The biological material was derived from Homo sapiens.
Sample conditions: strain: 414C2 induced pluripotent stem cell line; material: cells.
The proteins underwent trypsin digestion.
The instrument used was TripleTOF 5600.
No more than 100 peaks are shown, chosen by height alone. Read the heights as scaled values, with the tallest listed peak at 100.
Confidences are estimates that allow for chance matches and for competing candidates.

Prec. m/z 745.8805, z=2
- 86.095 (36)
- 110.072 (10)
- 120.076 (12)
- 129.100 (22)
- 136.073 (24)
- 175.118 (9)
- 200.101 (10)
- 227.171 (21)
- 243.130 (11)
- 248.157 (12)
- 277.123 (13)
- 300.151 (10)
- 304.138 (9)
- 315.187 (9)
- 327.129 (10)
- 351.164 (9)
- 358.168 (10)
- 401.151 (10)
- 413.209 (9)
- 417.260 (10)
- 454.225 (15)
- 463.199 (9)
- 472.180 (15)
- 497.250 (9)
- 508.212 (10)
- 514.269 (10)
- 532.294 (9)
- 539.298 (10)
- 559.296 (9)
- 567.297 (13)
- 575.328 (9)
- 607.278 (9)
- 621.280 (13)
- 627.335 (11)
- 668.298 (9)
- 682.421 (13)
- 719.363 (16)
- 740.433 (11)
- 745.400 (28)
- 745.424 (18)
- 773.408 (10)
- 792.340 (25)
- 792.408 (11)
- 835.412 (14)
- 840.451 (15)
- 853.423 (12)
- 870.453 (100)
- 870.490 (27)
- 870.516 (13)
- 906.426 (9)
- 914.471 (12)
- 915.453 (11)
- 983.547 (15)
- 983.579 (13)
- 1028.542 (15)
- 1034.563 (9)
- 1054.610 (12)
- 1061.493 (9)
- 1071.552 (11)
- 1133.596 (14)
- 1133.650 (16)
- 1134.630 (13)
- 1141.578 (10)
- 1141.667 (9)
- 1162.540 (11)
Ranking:
1. EGYSALPQLDIER | fairly high
Precursor mass error: +3.5 ppm | Backbone bonds with an ion: 4 of 12 | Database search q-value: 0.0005 | Species: Homo sapiens | Measured neutral mass: 1489.746 Da
Explained peaks: 870.453: y7 | 86.095: immonium L/I | 136.073: immonium Y | 983.547: y8 | 454.225: int. PQLD | 621.280: b6 | 853.423: y7-NH3 | 627.335: y5-H2O | 773.408: y6 | 508.212: b5 | 514.269: y4-H2O | 175.118: y1